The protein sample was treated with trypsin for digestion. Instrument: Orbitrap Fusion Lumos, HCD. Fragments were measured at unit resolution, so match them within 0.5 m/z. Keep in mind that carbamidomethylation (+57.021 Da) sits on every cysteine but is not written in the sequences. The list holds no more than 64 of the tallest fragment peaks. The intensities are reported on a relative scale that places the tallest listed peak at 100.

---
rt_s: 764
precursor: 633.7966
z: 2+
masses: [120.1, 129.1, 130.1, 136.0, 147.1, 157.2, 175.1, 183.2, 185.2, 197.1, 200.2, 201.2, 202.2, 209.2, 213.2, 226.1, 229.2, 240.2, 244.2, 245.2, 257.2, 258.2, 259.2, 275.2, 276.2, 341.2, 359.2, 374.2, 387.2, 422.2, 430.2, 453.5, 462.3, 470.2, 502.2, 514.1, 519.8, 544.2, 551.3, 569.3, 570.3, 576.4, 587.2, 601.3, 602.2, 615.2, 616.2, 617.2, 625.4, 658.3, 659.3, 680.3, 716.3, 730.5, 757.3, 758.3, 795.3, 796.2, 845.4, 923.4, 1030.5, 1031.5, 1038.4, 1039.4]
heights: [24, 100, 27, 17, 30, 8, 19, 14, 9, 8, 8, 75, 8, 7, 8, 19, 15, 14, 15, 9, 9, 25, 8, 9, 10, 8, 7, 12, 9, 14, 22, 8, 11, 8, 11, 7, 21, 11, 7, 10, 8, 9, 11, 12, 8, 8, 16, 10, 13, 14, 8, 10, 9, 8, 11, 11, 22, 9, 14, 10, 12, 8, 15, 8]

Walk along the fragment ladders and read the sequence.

Precursor at m/z 633.7966 and 2+, hence neutral mass 1265.579 Da.

Series: y; read from: C-terminus; start: water plus a proton (19.018):
y1 147.1: +128.1 = K/Q
y2 275.2: +128.1 = K/Q
y3 422.2: +147.0 = F
y4 551.3: +129.1 = E
y5 680.3: +129.0 = E
y6 795.3: +115.0 = D
y7 923.4: +128.1 = K/Q
y8 1038.4: +115.0 = D
The gap from the last y ion to the whole peptide (MH+) is 228.2, which corresponds to a gap that fits D + L/I, or E + V, or M + P, or N + N (order open)

b series, read from the N-terminus, beginning at a proton (1.007):
b2 229.2: +228.2 = a gap that fits D + L/I, or E + V, or M + P, or N + N (order open)
b 587.2: +358.0 = unidentified residues
b 716.3: +129.1 = E
b 845.4: +129.1 = E
Mass difference, last b ion to MH+ minus H2O: 403.2 = unidentified residues

From these steps alone: [228.2]D(K/Q)DEEF(K/Q)(K/Q).

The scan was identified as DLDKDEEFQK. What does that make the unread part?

- DL: calculated 228.111, observed 228.2
Total: 1265.578 Da calculated, 1265.579 Da from the precursor.

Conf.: 0.99
Peak labels: 129.1: y(1)-H2O, 201.2: a(2), 147.1: y(1), 258.2: y(2)-NH3, 120.1: imm(F), 795.3: y(6), 519.8: y(8)++, 1038.4: y(8), 229.2: b(2), 422.2: y(3), 845.4: b(7), 462.3: y(7)++, 587.2: b(5), 569.3: b(5)-H2O, 923.4: y(7), 680.3: y(5), 576.4: y(9)++, 257.2: y(2)-H2O, 275.2: y(2), 796.2: y(6) isotope, 716.3: b(6), 1039.4: y(8) isotope, 551.3: y(4)